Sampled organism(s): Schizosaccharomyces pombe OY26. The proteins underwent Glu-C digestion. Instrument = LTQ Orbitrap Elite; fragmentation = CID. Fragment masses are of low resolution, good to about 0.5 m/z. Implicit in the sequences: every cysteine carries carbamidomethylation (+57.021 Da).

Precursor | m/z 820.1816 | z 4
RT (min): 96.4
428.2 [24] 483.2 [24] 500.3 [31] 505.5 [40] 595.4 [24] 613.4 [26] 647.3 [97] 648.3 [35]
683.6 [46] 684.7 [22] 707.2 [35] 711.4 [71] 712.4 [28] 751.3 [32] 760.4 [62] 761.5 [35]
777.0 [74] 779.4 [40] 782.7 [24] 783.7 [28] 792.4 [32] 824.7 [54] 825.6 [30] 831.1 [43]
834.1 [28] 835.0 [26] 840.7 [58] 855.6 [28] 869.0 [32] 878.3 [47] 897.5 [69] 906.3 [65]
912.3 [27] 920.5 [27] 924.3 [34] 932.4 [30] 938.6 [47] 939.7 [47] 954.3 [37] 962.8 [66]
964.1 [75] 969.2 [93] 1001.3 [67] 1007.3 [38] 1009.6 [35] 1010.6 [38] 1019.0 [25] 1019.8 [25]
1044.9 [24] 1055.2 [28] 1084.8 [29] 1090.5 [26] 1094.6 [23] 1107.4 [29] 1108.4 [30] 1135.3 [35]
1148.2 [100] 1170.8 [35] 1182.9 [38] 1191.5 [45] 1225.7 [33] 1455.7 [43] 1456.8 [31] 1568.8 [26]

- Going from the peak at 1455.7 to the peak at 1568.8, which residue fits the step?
  The gap amounts to 113.1; the matching residue is leucine or isoleucine (L/I) at residue mass 113.1.

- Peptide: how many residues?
  31 residues long.

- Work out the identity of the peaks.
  [(647.3, "y6"), (711.4, "b7"), (897.5, "y8"), (962.8, "b18++"), (906.3, "b17++"), (760.4, "y7"), (938.6, "b9"), (1191.5, "b23++"), (1455.7, "b14"), (505.5, "b10++"), (1135.3, "y21++"), (761.5, "y7 iso1"), (1170.8, "y22++"), (648.3, "y6 iso1"), (1009.6, "b10"), (1225.7, "b12"), (1456.8, "b14 iso1"), (1084.8, "y20++"), (855.6, "y16++"), (712.4, "b7 iso1"), (912.3, "y17++"), (1568.8, "b15"), (613.4, "b12++"), (1090.5, "b21++"), (1019.0, "b19++"), (782.7, "y15-H2O++"), (595.4, "b6-NH3"), (428.2, "b4")]

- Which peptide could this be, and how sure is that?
  #1 SIARPSVLNATDDDIKNLLAADSHIGSKNLE [very high]

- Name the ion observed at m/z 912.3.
  m/z 912.3 represents y17++, namely the last 17 residues (IKNLLAADSHIGSKNLE), charge 2+.

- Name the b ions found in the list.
  b4, b7, b9, b10, b12, b14, b15, b17, b18, b19, b21 and b23.